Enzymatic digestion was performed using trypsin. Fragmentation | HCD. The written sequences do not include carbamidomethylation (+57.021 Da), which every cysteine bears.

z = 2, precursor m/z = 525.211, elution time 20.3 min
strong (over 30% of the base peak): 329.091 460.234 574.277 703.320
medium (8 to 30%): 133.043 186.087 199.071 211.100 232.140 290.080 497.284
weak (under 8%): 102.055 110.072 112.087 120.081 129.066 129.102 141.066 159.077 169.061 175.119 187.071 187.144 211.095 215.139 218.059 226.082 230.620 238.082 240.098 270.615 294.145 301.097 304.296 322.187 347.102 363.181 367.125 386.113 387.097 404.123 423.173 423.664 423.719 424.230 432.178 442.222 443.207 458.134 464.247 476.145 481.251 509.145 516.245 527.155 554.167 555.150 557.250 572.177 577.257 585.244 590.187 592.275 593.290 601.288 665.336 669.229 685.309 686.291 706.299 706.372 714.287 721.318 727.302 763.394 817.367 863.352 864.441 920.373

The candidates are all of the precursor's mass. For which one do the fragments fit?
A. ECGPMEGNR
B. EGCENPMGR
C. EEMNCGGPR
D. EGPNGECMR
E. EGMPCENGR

(B)

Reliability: secure
Ion assignments:
* 102.055 = a1+
* 112.087 = immonium R-NH3
* 133.043 = immonium C(cam)
* 159.077 = a2+
* 169.061 = b2-H2O+
* 175.119 = y1+
* 187.071 = b2+
* 218.059 = internal-GC
* 230.620 = y4++
* 232.140 = y2+
* 290.080 = internal-CE
* 329.091 = b3-H2O+
* 347.102 = b3+
* 363.181 = y3+
* 386.113 = internal-CEN-H2O
* 404.123 = internal-CEN
* 423.173 = y7-H2O++
* 423.664 = y7-NH3++
* 432.178 = y7++
* 442.222 = y4-H2O+
* 443.207 = y4-NH3+
* 458.134 = b4-H2O+
* 460.234 = y4+
* 476.145 = b4+
* 557.250 = y5-NH3+
* 572.177 = b5-H2O+
* 574.277 = y5+
* 590.187 = b5+
* 669.229 = b6-H2O+
* 685.309 = y6-H2O+
* 686.291 = y6-NH3+
* 703.320 = y6+
* 863.352 = y7+
* 920.373 = y8+
Further peaks fit a co-eluting peptide: ADTGLETSTR, 2+, precursor 525.76. Ions: y4+ 464.247, y5+ 593.290, y6+ 706.372, y7+ 763.394, y8+ 864.441